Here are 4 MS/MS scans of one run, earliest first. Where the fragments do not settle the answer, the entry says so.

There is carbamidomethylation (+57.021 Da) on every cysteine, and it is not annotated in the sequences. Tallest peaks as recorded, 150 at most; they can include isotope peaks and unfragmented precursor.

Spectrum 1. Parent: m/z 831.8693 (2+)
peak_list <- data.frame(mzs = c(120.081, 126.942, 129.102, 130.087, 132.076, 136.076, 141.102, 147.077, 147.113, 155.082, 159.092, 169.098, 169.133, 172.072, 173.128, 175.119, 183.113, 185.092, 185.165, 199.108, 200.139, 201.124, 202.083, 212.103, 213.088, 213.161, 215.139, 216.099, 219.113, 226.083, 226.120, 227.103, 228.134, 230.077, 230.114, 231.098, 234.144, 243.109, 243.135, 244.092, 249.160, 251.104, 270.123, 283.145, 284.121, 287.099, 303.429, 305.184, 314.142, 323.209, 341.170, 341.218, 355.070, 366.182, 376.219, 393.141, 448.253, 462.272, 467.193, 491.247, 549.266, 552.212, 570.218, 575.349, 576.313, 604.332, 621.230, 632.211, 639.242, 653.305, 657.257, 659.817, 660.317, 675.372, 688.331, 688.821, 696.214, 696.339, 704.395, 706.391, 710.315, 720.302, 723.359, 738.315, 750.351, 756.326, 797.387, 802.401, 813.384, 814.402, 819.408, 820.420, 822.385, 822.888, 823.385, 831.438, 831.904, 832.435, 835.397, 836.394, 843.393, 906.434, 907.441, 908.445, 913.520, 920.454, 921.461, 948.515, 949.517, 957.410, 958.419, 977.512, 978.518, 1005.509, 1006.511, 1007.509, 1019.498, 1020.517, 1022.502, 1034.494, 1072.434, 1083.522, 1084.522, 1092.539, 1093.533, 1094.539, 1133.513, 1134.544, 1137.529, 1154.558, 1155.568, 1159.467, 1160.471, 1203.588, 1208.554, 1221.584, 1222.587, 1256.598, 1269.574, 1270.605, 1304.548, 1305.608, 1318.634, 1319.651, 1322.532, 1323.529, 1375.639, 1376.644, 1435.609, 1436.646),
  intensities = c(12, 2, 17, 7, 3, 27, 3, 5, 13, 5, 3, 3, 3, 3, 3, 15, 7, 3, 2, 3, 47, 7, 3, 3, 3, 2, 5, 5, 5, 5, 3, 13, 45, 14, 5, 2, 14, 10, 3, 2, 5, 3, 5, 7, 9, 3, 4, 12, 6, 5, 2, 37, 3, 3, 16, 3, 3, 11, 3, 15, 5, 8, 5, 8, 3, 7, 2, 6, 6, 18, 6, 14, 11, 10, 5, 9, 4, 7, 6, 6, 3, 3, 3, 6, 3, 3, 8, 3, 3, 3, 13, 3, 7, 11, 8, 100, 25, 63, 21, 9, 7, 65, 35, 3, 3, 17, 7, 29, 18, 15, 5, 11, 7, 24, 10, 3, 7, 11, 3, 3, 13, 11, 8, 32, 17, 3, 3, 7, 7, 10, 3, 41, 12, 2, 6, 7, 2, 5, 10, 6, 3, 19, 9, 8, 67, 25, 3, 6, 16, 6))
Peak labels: 129.10 y1-H2O, 130.09 y1-NH3, 147.11 y1, 172.07 b3, 212.10 internal AAS-H2O, 230.08 internal GGD, 230.11 internal AAS, 234.14 y2, 287.10 b4, 305.18 y3, 376.22 y4, 491.25 y5, 552.21 b7-H2O, 570.22 b7, 604.33 y6, 639.24 b8-H2O, 657.26 b8, 659.82 y13^2+, 660.32 y13^2+ M+1, 675.37 y7, 688.33 y14^2+, 738.32 b9-H2O, 756.33 b9, 822.39 precursor-H2O^2+, 822.89 precursor-H2O^2+ M+1, 823.39 precursor-H2O^2+ M+2, 835.40 y8, 836.39 y8 M+1, 906.43 y9, 907.44 y9 M+1, 908.45 y9 M+2, 1005.51 y10, 1006.51 y10 M+1, 1007.51 y10 M+2, 1092.54 y11, 1093.53 y11 M+1, 1094.54 y11 M+2, 1203.59 y12-H2O, 1221.58 y12, 1222.59 y12 M+1, 1318.63 y13, 1375.64 y14, 1376.64 y14 M+1
Ranking:
  GGGDGPESVACALDAASK via the M+1 peak: strong

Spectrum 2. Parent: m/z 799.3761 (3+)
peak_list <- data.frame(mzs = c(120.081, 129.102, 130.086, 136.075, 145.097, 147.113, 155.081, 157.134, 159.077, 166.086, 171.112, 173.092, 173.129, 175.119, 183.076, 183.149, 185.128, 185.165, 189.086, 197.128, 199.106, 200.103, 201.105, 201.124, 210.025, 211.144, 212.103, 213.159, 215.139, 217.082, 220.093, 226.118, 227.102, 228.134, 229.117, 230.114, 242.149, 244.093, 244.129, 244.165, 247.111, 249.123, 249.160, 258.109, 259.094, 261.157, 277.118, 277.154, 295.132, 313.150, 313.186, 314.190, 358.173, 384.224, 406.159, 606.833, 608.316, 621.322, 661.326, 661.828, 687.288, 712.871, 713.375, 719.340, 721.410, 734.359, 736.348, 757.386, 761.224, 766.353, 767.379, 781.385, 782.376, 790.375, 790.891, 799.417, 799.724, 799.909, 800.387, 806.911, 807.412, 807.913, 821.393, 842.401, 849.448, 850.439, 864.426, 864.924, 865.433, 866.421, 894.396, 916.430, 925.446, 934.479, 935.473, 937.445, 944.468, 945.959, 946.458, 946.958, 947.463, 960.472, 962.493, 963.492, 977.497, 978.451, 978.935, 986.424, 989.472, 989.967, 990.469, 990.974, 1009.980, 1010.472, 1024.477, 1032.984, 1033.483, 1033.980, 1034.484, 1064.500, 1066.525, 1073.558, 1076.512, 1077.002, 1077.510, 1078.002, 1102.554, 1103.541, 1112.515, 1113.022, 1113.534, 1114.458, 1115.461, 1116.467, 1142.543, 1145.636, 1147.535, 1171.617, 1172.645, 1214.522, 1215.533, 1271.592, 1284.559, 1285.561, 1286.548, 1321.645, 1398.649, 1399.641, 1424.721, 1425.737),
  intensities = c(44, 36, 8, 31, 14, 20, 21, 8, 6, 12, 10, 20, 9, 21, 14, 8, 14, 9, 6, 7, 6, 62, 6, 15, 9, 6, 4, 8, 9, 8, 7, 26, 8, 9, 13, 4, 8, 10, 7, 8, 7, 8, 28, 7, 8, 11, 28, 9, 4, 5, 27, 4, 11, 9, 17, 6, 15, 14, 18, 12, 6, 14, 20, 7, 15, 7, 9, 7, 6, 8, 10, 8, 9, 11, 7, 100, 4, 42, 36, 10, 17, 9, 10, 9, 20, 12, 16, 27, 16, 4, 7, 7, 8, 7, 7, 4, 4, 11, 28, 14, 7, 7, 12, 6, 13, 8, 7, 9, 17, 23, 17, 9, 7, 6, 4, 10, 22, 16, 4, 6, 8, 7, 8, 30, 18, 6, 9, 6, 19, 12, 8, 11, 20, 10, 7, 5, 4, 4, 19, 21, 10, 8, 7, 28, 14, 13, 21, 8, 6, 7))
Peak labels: 136.08 Imm-Y, 145.10 a2, 155.08 b2-H2O, 173.09 b2, 175.12 y1, 226.12 b3-H2O, 244.13 b3, 247.11 y4^2+, 313.15 b4-H2O, 606.83 y10^2+, 621.32 y5, 712.87 y12^2+, 713.38 y12^2+ M+1, 736.35 y6, 806.91 y14^2+, 807.41 y14^2+ M+1, 807.91 y14^2+ M+2, 821.39 b16-H2O^2+, 864.43 y15^2+, 864.92 y15^2+ M+1, 865.43 y15^2+ M+2, 937.45 y16-NH3^2+, 945.96 y16^2+, 946.46 y16^2+ M+1, 946.96 y16^2+ M+2, 947.46 y16^2+ M+3, 989.47 y17^2+, 989.97 y17^2+ M+1, 990.47 y17^2+ M+2, 990.97 y17^2+ M+3, 1024.48 y18-NH3^2+, 1032.98 y18^2+, 1033.48 y18^2+ M+1, 1033.98 y18^2+ M+2, 1034.48 y18^2+ M+3, 1076.51 y19^2+, 1424.72 y12
Ranking:
  ATASSSYDSTPDHLIIDKACSR via the M+1 peak: very strong

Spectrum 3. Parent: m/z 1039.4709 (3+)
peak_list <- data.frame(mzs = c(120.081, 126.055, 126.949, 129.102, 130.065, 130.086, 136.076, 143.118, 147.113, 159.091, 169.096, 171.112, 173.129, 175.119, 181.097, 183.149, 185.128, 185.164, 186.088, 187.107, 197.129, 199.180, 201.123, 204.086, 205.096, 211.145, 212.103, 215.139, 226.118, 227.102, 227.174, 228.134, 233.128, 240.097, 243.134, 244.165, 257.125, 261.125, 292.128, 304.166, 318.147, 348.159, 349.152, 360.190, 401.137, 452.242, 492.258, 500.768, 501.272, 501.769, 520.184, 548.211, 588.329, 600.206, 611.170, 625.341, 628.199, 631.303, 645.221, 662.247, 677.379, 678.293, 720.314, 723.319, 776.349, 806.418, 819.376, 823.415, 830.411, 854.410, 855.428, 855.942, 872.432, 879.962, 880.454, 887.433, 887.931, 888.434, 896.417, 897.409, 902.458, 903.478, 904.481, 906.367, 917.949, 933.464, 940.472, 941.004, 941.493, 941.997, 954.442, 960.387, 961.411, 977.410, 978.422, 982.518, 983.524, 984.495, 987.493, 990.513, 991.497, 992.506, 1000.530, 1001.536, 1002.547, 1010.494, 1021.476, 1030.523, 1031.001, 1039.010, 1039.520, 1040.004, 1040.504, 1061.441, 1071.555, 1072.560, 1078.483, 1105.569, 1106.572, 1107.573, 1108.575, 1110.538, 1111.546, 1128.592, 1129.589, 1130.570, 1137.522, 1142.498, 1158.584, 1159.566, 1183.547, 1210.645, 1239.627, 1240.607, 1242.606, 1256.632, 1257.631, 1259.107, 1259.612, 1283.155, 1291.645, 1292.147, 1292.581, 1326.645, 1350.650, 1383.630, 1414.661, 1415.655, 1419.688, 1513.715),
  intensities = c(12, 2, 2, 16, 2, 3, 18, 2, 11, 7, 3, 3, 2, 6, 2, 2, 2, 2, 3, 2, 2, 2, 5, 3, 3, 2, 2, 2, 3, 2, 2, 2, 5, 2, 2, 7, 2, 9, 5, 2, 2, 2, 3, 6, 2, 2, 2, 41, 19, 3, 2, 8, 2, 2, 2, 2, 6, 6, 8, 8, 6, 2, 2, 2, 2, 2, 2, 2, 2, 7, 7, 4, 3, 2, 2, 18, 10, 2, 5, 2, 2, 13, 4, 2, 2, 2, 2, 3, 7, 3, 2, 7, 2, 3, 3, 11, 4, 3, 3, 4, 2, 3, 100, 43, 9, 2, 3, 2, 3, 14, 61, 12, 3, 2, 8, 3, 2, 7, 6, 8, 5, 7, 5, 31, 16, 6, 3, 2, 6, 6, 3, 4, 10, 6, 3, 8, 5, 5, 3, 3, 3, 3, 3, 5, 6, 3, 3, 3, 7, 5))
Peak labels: 120.08 Imm-F, 129.10 y1-H2O, 130.09 y1-NH3, 136.08 Imm-Y, 147.11 y1, 159.09 Imm-W, 169.10 internal AP, 186.09 internal QG, 197.13 internal TI-H2O, 201.12 y4-NH3^2+, 212.10 internal NP, 215.14 internal TI, 226.12 internal GAP, 227.10 internal PE, 257.13 internal QGA, 292.13 internal YQ, 401.14 b4, 452.24 y9^2+, 492.26 y10-NH3^2+, 500.77 y10^2+, 501.27 y10^2+ M+1, 501.77 y10^2+ M+2, 520.18 internal DWM[Oxidation]A, 548.21 b5, 631.30 internal PFATVD, 645.22 b6-NH3, 662.25 b6, 677.38 y7, 806.42 y8, 819.38 y16^2+, 903.48 y9, 904.48 y9 M+1, 906.37 b8, 960.39 b9-NH3, 977.41 b9, 978.42 b9 M+1, 982.52 y10-H2O, 983.52 y10-H2O M+1, 1000.53 y10, 1001.54 y10 M+1, 1002.55 y10 M+2, 1010.49 y19-H2O^2+, 1061.44 b10-NH3, 1071.56 y11, 1072.56 y11 M+1, 1128.59 y12, 1129.59 y12 M+1, 1239.63 y13-NH3, 1256.63 y13, 1257.63 y13 M+1, 1419.69 y14
Ranking:
  NGDNFNPFATVDWM[Oxidation]AYQGAPPEGTTGTIK via the M+1 peak: moderate
  NGDNFNPFATVDW[Oxidation]MAYQGAPPEGTTGTIK via the M+1 peak: very weak
Too few site-determining ions to place the modification firmly.

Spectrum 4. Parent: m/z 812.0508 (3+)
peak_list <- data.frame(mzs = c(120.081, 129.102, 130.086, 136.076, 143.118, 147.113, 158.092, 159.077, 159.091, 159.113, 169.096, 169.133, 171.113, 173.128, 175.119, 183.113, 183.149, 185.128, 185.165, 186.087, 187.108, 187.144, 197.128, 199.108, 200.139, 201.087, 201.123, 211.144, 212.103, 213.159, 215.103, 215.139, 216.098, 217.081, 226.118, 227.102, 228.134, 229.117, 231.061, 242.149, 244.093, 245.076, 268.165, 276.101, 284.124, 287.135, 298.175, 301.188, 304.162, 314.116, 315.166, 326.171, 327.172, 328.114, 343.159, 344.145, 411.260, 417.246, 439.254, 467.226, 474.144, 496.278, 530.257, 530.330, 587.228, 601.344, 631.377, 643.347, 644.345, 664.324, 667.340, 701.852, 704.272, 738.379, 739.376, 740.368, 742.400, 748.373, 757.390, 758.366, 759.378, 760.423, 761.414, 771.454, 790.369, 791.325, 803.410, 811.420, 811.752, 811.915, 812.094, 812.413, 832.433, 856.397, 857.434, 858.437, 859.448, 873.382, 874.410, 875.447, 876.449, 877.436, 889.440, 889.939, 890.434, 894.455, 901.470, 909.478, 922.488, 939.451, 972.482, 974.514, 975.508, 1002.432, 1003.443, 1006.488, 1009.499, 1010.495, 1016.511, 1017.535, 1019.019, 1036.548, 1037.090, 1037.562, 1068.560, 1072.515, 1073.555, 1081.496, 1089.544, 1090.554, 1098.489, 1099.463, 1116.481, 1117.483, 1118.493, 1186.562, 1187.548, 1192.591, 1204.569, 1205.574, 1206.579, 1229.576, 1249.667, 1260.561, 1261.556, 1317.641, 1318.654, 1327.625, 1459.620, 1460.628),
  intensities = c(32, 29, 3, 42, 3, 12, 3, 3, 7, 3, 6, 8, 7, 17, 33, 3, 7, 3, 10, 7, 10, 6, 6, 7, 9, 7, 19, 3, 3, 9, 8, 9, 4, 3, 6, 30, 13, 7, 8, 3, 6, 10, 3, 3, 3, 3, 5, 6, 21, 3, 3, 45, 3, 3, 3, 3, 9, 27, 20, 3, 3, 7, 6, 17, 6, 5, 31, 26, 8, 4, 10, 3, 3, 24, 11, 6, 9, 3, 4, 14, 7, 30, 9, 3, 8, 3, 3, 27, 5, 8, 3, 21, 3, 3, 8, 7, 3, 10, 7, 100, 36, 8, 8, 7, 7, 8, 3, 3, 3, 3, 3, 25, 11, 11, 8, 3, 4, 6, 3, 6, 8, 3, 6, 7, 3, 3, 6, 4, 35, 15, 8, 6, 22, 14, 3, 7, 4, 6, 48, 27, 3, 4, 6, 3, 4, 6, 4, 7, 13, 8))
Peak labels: 120.08 Imm-F, 143.12 internal IG-CO, 158.09 y1-NH3, 171.11 internal IG, 175.12 y1, 185.17 internal VI-CO, 187.11 internal DV-CO, 187.14 internal TL-CO, 197.13 internal TL-H2O, 199.11 a2, 200.14 internal NL-CO, 201.12 internal EV-CO, 213.16 internal VI, 215.10 internal DV, 215.14 internal TL, 216.10 internal EN-CO, 217.08 internal DE-CO, 227.10 b2, 228.13 internal NL, 229.12 internal EV, 231.06 internal DD, 244.09 internal EN, 245.08 internal DE, 287.14 y2-NH3, 298.18 a3, 304.16 y2, 326.17 b3, 327.17 b3 M+1, 343.16 internal NLD, 344.15 internal LDD, 411.26 a4, 417.25 y3, 439.25 b4, 474.14 internal DDEN, 496.28 b5, 530.33 y4, 631.38 y5, 643.35 b6, 644.35 b6 M+1, 740.37 b7-H2O, 742.40 y6-H2O, 758.37 b7, 760.42 y6, 857.43 y7-H2O, 858.44 y7-H2O M+1, 875.45 y7, 876.45 y7 M+1, 974.51 y8, 1002.43 b9, 1003.44 b9 M+1, 1072.52 y9-NH3, 1089.54 y9, 1090.55 y9 M+1, 1098.49 b10-H2O, 1099.46 b10-NH3, 1116.48 b10, 1117.48 b10 M+1, 1118.49 b10 M+2, 1186.56 y10-H2O, 1187.55 y10-NH3, 1204.57 y10, 1205.57 y10 M+1, 1206.58 y10 M+2, 1229.58 b11, 1317.64 y11, 1318.65 y11 M+1, 1459.62 b13, 1460.63 b13 M+1
Ranking:
  PEVIGFDDENLDDVDETLIER via the M+1 peak: very strong

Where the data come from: The proteins underwent trypsin digestion. Fragmentation | HCD.